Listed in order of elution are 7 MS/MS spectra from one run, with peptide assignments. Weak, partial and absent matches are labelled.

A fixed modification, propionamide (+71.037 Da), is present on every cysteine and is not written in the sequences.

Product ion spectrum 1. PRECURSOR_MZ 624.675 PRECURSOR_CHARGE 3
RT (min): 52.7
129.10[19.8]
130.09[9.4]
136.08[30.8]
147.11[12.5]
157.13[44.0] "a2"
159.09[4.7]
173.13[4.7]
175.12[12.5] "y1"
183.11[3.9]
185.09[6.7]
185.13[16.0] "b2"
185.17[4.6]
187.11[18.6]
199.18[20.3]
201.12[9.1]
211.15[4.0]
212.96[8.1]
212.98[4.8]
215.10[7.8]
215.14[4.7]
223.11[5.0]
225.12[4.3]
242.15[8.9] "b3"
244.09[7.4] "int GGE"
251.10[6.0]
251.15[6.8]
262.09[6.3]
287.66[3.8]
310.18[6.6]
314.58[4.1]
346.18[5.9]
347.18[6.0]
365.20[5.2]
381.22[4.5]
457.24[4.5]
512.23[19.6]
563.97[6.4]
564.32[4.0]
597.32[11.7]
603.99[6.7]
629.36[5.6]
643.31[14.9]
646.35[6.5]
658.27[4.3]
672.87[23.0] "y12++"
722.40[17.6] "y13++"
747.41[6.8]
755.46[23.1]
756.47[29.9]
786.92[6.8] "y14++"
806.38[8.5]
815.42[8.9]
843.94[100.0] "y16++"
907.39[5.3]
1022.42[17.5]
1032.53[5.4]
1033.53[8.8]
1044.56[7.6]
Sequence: ALGGEVSALQAAETEIRR at M+1 (0.90)
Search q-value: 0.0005 | Observed mass: 1871.003 Da (M+1 peak)

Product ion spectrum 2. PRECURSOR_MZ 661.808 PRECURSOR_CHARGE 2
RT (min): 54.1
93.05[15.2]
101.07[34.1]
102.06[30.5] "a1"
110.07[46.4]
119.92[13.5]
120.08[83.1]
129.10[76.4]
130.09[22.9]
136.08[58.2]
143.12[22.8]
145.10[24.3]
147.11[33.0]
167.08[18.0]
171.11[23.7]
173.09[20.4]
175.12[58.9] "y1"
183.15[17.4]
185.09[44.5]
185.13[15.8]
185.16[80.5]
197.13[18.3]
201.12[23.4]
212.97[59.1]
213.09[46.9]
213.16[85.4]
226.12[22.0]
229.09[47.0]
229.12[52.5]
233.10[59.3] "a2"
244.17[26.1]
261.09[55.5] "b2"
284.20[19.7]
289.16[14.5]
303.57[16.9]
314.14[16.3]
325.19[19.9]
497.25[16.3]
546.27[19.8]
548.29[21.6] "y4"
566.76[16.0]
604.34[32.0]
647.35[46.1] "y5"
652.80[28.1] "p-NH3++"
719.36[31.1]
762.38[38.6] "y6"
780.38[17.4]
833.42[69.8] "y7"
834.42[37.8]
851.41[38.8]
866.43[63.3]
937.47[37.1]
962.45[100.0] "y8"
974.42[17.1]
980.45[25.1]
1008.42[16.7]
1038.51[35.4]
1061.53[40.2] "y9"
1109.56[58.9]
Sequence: EMVEADVELMR at M+1 (0.99)
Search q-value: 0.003 | Observed mass: 1321.601 Da (M+1 peak)

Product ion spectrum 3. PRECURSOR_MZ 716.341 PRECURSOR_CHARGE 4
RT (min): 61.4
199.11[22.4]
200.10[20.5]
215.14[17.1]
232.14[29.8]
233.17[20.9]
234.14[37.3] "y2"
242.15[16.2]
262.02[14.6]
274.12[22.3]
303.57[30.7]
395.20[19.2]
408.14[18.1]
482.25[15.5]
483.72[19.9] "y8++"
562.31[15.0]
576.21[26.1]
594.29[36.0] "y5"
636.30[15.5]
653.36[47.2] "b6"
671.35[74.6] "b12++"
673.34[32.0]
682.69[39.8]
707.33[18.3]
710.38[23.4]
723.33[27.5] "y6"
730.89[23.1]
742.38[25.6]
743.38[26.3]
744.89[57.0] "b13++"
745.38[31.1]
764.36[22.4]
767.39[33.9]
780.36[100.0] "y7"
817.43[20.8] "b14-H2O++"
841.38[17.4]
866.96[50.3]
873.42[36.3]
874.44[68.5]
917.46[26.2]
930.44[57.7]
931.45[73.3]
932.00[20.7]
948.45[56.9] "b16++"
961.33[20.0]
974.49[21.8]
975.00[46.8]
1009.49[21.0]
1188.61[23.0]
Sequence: KPDQAIKGDQFLFYEDWGENM(ox)VSK at M+1 (0.90)
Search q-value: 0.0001 | Observed mass: 2861.335 Da (M+1 peak)

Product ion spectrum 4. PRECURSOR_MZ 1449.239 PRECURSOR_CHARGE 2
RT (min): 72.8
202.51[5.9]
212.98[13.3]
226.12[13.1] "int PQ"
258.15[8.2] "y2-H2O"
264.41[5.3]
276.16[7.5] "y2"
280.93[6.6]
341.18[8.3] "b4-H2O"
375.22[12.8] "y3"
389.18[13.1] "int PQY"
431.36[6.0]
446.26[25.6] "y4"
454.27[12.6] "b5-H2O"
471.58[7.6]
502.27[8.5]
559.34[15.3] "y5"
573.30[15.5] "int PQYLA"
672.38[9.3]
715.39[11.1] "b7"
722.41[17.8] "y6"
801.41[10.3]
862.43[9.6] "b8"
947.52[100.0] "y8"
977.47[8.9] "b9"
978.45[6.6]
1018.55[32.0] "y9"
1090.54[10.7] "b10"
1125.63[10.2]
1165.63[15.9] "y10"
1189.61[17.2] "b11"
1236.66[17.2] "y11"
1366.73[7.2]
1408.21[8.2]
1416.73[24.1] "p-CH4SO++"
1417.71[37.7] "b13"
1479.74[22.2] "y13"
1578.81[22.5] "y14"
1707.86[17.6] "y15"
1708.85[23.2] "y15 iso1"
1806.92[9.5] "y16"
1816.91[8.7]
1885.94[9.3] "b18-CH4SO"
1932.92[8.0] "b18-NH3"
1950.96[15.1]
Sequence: TGLSLKDM(ox)DLVEVNEAFAPQYLAVEK at M+1 (0.99)
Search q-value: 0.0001 | Observed mass: 2896.463 Da (M+1 peak)

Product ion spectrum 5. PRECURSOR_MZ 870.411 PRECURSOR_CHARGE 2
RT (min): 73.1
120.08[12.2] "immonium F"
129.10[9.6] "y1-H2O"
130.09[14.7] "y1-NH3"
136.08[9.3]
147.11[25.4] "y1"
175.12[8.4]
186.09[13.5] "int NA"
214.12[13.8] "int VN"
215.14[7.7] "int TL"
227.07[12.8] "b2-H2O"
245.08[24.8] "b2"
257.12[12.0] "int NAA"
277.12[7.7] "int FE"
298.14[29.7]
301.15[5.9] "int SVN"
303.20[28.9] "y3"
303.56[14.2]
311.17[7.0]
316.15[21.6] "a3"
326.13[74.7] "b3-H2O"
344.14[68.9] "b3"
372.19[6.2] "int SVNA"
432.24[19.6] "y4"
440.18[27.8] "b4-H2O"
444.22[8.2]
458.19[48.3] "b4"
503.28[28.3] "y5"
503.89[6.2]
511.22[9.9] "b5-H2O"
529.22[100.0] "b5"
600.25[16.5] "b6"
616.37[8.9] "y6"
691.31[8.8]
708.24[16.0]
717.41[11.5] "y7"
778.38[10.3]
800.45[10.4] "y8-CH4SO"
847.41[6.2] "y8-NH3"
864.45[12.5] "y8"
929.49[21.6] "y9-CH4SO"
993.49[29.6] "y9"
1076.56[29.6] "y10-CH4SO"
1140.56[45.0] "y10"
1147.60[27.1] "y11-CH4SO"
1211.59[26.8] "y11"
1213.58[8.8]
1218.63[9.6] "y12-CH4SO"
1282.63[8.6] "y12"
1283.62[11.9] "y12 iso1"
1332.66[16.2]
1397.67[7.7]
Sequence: (fo)-ESVNAAFEM(ox)TLAEGVK (0.90)
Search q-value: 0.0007 | Observed mass: 1738.807 Da

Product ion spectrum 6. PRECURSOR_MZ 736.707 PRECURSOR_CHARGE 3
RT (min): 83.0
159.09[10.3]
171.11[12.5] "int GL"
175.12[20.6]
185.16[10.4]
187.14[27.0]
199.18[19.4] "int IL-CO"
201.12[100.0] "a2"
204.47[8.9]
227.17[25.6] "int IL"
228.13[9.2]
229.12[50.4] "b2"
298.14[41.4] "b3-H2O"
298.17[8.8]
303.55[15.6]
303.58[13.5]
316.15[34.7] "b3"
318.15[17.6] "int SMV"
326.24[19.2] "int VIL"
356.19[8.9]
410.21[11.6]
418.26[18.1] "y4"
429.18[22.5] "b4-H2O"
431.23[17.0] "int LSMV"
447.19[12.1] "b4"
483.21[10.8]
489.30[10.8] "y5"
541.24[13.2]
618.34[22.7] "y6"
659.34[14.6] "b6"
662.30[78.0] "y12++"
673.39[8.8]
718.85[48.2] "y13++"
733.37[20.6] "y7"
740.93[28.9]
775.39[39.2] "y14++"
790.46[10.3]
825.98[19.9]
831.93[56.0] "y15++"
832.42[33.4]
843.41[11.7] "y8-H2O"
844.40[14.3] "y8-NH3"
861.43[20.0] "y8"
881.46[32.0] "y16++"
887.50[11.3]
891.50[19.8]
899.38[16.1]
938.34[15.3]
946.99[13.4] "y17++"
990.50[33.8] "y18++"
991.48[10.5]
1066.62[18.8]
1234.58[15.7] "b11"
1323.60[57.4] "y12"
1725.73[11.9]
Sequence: DLSMVILLPDDIQDEATGLK plus a sodium ion in place of a proton (+21.982 Da), site not determined (0.90)
Observed mass: 2207.099 Da

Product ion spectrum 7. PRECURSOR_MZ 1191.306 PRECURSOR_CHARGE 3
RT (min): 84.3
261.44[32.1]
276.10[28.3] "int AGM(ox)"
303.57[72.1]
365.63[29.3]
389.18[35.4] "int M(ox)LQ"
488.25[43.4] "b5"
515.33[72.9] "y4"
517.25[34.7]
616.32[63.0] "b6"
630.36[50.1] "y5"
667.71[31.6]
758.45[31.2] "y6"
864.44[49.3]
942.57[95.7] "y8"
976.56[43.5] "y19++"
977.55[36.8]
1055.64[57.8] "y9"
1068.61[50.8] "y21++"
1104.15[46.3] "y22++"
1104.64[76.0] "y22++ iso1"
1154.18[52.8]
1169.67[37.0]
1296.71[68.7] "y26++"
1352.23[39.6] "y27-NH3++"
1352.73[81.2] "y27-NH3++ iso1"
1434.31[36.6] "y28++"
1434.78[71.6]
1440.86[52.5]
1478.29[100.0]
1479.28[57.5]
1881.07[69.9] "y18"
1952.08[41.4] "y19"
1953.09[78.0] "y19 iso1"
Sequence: VAGM(ox)LQSFQGNDVAAIAGGLVDAEALIALKDLLNR at M+2 (0.65) or VAGM(ox)LQSFQ(deam)GNDVAAIAGGLVDAEALIALKDLLNR at M+1 (0.20)
Observed mass: 3570.896 Da (M+2 peak)

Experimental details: The material is from Bos taurus. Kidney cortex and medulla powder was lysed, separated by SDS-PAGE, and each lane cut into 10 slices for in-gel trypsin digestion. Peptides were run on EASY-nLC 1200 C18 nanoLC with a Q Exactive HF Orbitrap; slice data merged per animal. The sample: strain: German Holstein; material: kidney cortex and medulla; medium: total mixed ration, 15% crude protein. Proteins were proteolysed with trypsin. The mass spectrometer used for acquisition was Q Exactive HF.